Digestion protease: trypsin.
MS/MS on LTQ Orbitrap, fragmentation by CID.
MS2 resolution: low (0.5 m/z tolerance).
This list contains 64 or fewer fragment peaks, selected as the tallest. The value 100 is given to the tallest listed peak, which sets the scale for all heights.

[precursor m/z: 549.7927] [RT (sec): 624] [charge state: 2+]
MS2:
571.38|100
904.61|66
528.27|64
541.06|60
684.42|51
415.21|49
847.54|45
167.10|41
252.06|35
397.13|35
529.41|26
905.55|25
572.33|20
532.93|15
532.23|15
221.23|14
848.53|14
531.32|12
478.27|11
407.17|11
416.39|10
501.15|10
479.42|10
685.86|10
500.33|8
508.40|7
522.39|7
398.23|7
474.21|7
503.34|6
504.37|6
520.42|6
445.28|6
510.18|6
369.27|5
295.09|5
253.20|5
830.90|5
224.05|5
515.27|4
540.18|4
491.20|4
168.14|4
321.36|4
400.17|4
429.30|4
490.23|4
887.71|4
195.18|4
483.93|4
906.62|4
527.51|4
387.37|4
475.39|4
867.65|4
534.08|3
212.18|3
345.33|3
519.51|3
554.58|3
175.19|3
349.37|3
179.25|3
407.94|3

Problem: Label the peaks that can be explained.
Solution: 175.19 y1, 571.38 y5, 684.42 y6, 847.54 y7, 904.61 y8, 195.18 b1, 252.06 b2, 415.21 b3, 528.27 b4, 397.13 b3-H2O, 510.18 b4-H2O, 167.10 a1, 224.05 a2, 500.33 a4, 541.06 p-H2O(2+), 398.23 b3-H2O 13C, 416.39 b3 13C, 529.41 b4 13C, 572.33 y5 13C, 848.53 y7 13C, 905.55 y8 13C

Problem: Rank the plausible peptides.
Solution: (+57.02)-HGYIPGKNR
Est. probability: 85%
Other candidates: another sequence or form 15%